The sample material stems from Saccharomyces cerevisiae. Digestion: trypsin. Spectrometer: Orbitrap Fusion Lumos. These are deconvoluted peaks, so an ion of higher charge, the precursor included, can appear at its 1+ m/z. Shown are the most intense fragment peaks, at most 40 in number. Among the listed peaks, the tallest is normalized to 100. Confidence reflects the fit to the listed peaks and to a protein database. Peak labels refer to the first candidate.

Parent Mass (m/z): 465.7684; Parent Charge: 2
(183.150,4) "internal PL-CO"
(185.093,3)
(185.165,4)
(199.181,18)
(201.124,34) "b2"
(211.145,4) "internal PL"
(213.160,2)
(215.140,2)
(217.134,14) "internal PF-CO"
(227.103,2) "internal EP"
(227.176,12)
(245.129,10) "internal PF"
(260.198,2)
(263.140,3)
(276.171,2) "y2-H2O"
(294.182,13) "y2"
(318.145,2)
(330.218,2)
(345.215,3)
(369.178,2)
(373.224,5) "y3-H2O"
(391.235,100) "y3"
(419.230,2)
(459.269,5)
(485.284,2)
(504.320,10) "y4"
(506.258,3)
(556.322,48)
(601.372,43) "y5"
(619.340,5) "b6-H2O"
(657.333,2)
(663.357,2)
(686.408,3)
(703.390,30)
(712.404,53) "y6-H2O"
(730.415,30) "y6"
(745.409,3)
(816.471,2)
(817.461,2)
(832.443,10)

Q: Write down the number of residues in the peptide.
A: Its length is 8 residues.

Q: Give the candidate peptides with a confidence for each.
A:
- SIEPLPFK, very high, 99%